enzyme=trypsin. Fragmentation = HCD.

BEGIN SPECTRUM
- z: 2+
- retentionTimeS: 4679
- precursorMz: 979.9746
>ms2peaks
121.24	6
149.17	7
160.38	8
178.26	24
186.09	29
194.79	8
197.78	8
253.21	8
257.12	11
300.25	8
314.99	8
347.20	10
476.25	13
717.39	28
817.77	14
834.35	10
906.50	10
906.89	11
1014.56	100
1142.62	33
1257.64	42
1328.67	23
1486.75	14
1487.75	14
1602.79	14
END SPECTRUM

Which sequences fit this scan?
GQATDGTADQPSILQEATR
How sure: very strong, 99%

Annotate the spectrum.
347.20 (y3 +ATR), 476.25 (y4 +E), 717.39 (y6 +LQ), 1014.56 (y9 +PSI), 1142.62 (y10 +Q), 1257.64 (y11 +D), 1328.67 (y12 +A), 1486.75 (y14 +GT), 186.09 (b2 +GQ), 257.12 (b3 +A), 1487.75 (y14 13C)

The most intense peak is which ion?
m/z 1014.56 represents y9, namely the last 9 residues (PSILQEATR), charge 1+.